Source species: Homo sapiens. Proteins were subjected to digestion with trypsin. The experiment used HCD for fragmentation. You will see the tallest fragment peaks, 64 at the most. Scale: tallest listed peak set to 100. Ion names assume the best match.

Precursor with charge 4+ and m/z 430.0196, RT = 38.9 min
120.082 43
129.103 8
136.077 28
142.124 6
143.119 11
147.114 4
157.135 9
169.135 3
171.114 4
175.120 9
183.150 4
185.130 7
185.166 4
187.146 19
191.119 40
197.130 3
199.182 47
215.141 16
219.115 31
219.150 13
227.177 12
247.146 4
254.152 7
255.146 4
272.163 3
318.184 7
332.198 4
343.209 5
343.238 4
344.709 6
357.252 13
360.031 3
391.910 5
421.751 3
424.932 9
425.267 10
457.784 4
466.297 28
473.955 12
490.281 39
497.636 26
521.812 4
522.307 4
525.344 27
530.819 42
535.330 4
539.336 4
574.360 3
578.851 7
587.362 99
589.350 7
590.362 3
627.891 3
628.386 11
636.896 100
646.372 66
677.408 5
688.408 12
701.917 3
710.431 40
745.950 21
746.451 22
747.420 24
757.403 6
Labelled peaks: y1 = 175.12; y5 = 590.36; y8^2 = 466.30; y9^2 = 530.82; y10^2 = 587.36; y10^3 = 391.91; y11^2 = 636.90; y11^3 = 424.93; y12^2 = 710.43; y12^3 = 473.96; y13^2 = 745.95; y13^3 = 497.64; y14^3 = 535.33; b2 = 227.18; y8-17^2 = 457.78; y9-18^2 = 521.81; y9-17^2 = 522.31; y10-17^2 = 578.85; y11-18^2 = 627.89; y11-17^2 = 628.39; y12-17^2 = 701.92; a2 = 199.18; int(IA-28) = 157.14; int(IA) = 185.13; int(AF-28) = 191.12; int(AF) = 219.12; int(FV-28) = 219.15; int(FV) = 247.15; int(AFV) = 318.18; int(IAF) = 332.20; imm(F) = 120.08; y11^3 13C = 425.27; y13^2 13C = 746.45
Candidates, best first:
- IIAFVLEGKRSKVTR 99%
Modified residues: none | Error: +4.8 ppm | Neutral mass: 1716.049 Da | Order taken from the database: G8-R10, S11-T14